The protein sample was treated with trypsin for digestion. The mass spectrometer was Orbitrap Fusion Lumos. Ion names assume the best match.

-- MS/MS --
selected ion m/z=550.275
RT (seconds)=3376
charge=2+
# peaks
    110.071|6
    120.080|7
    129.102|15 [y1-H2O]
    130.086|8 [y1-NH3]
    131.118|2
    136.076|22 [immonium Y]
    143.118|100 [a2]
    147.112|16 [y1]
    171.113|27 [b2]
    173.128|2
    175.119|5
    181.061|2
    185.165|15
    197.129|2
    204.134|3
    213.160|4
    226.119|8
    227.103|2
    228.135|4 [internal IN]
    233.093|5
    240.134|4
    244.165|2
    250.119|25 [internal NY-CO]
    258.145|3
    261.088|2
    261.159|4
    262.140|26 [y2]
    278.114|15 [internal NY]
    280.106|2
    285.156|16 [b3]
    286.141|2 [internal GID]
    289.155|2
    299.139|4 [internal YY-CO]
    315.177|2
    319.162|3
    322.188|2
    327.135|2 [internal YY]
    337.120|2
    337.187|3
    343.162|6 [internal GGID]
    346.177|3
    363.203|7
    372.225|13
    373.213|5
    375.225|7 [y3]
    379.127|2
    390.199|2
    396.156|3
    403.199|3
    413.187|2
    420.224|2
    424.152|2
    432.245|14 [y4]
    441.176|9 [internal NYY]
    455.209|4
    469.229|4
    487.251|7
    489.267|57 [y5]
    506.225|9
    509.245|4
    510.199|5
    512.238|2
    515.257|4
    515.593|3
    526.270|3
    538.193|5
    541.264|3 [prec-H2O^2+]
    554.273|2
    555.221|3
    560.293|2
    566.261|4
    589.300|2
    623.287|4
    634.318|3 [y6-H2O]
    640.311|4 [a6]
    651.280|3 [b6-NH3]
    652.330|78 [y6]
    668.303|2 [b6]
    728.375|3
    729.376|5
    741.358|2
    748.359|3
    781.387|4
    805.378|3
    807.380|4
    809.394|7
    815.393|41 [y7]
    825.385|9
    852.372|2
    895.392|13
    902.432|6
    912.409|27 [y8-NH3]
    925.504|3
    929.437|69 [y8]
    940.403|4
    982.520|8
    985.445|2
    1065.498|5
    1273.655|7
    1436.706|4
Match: GINYYGGIDK (confident, 99%)
Modified residues: none
Theoretical neutral mass: 1098.5346 Da
Explained intensity: 67%
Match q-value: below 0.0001
Source protein: Tektin (g.23911, A0A1B6GN08)
Residues: 296-305
Likely also present: VIYPGHGPVIEDPQK/3 at m/z 550.29, with 213.160 -> b2, 372.225 -> y3, 487.251 -> y4, 729.376 -> y6, 925.504 -> y8, 982.520 -> y9, 1273.655 -> y12